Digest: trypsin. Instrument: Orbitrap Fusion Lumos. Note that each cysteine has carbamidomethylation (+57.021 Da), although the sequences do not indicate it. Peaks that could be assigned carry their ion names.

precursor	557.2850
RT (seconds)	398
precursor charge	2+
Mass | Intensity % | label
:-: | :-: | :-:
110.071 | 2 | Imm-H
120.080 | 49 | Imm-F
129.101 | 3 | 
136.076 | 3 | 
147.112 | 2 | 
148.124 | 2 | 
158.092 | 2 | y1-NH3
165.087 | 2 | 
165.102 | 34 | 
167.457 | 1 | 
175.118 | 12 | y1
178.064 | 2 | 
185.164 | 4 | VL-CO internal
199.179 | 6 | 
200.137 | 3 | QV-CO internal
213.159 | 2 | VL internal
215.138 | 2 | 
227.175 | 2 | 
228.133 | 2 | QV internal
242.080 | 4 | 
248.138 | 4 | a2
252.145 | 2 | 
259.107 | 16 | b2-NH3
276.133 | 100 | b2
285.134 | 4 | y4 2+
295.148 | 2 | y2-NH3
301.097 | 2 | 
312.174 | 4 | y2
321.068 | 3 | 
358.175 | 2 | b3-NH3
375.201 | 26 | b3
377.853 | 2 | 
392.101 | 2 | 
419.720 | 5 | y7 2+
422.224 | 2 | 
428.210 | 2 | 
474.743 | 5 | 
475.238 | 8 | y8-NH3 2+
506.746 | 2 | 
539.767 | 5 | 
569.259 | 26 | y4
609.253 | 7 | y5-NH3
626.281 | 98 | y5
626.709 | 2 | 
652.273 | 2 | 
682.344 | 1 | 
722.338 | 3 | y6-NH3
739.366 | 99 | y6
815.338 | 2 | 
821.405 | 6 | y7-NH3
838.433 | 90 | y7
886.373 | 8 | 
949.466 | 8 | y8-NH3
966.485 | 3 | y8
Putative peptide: FQVLGPCHR (almost certain)
Elemental formula: C49H76N16O12S; Intensity explained: 85%; Precursor neutral mass: 1112.555 Da; Order not shown by the fragments: P6-C7